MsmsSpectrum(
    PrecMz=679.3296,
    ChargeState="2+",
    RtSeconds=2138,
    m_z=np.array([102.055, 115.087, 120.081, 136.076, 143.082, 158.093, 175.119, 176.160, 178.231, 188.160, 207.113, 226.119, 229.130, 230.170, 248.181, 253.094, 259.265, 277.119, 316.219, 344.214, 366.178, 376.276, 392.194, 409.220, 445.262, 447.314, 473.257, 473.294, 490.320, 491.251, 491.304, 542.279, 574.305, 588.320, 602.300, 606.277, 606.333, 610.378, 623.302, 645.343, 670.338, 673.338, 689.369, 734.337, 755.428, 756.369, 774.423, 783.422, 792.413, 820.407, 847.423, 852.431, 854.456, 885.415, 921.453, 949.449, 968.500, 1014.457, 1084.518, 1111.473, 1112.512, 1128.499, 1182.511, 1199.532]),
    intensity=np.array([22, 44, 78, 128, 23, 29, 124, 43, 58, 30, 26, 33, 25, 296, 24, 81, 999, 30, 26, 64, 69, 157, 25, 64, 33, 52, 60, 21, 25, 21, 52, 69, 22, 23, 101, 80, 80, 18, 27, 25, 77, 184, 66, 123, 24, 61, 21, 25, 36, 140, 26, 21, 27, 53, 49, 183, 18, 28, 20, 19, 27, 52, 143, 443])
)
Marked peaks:
m/z 175.12: y1
m/z 409.22: y3
m/z 756.37: y6
m/z 885.42: y7
m/z 1014.46: y8
m/z 344.21: b1
m/z 473.26: b2
m/z 602.30: b3
m/z 673.34: b4
m/z 820.41: b5
m/z 949.45: b6
m/z 1112.51: b7
m/z 158.09: y1-NH3
m/z 229.13: y2-NH3
m/z 392.19: y3-NH3
m/z 316.22: a1
m/z 445.26: a2
m/z 574.31: a3
m/z 645.34: a4
m/z 792.41: a5
m/z 921.45: a6
m/z 1084.52: a7
m/z 102.06: imm. E
m/z 120.08: imm. F
m/z 136.08: imm. Y
m/z 230.17: whole tag
Putative peptide: [+229.1629]-NEEAFEYAR
Posterior probability: 0.99
Not ruled out: none close
PTMs: a TMT 6/10/11-plex tag on the N-terminus; Monoisotopic mass: 1356.6513 Da; Error: -4.9 ppm; Matched intensity: 38%; Stretches of unproven order: none
Likely interfering peptide: [+229.1629]-NM[+15.9949]DQIANSYM[+15.9949]DDK[+229.1629], charge 3, m/z 678.99; its peaks: y1 376.28, b2 491.25, y2 491.30, b3 606.28, y3 606.33, b4 734.34, b5 847.42

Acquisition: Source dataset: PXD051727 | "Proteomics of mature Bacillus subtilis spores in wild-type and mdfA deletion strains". Sample from Bacillus subtilis PY79. Recorded for this sample: strain: PY79; material: mature spores; extract: high pH reversed-phase peptide fraction; fraction: 1. The peptides come from proteins digested with trypsin. Spectrometer: Orbitrap Fusion.